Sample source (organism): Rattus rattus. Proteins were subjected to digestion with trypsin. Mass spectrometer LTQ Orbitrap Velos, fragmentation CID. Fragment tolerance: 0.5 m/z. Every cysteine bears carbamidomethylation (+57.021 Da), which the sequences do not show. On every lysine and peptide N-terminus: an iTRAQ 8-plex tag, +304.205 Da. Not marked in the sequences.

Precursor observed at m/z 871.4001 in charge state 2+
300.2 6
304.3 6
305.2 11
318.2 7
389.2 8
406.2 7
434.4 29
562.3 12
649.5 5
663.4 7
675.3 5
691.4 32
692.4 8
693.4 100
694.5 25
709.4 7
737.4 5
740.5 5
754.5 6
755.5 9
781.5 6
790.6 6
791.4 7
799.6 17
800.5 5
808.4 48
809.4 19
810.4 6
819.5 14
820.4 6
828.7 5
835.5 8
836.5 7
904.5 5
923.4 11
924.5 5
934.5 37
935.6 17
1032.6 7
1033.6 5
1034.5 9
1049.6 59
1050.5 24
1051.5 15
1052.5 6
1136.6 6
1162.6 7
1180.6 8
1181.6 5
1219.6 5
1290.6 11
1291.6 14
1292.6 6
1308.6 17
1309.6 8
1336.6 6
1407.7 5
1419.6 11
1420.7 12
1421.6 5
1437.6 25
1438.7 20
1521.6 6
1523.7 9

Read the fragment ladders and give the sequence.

A neutral mass of 1740.786 Da follows from the precursor at m/z 871.4001 with charge 2+.

Beginning at water plus a proton (19.018), read the y ions from the C-terminus:
y(n) 406.2: +387.2 = a stretch of undetermined residues
y(n) 693.4: +287.2 = maybe M + R, or T + W; order not shown
y(n) 808.4: +115.0 = D
y(n) 923.4: +115.0 = D
y(n) 1051.5: +128.1 = Q
y(n) 1180.6: +129.1 = E
y(n) 1308.6: +128.0 = Q
MH+ - last y ion: 433.2 = E with the terminal +304.21

Reading the b ions from the N-terminus, with a proton (1.007) as the start:
b1 434.4: +433.4 = E with the terminal +304.21
b2 562.3: +127.9 = Q
b3 691.4: +129.1 = E
b4 819.5: +128.1 = Q
b5 934.5: +115.0 = D
b6 1049.6: +115.1 = D
b7 1136.6: +87.0 = S
b9 1336.6: +200.0 = maybe A + E, or L/I + S, or T + V; order not shown
b10 1407.7: +71.1 = A
Subtracting water and the last b ion from MH+: 316.1 = maybe C(+57.02) + R; order not shown

So far the sequence reads EQEQDDS(200.0 Da)A(316.1 Da), with masses in place of the unread parts.

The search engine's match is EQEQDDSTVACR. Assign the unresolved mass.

200.0 = TV (calculated 200.116)
316.1 = C(cam)R (calculated 316.132)
Its calculated mass is 1740.789 Da, and the precursor gives 1740.786.

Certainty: 0.99
Peak annotations: 406.2 (y(3)) | 693.4 (y(6)) | 808.4 (y(7)) | 923.4 (y(8)) | 1051.5 (y(9)) | 1180.6 (y(10)) | 1308.6 (y(11)) | 434.4 (b(1)) | 562.3 (b(2)) | 691.4 (b(3)) | 819.5 (b(4)) | 934.5 (b(5)) | 1049.6 (b(6)) | 1136.6 (b(7)) | 1336.6 (b(9)) | 1407.7 (b(10)) | 318.2 (y(2)-NH3) | 389.2 (y(3)-NH3) | 675.3 (y(6)-H2O) | 790.6 (y(7)-H2O) | 1034.5 (y(9)-NH3) | 1162.6 (y(10)-H2O) | 1290.6 (y(11)-H2O) | 1291.6 (y(11)-NH3) | 1032.6 (b(6)-NH3) | 1219.6 (b(8)-H2O) | 663.4 (a(3)) | 692.4 (b(3) isotope) | 694.5 (y(6) isotope) | 809.4 (y(7) isotope) | 820.4 (b(4) isotope) | 924.5 (y(8) isotope) | 935.6 (b(5) isotope) | 1050.5 (b(6) isotope) | 1052.5 (y(9) isotope) | 1181.6 (y(10) isotope) | 1292.6 (y(11)-NH3 isotope) | 1309.6 (y(11) isotope)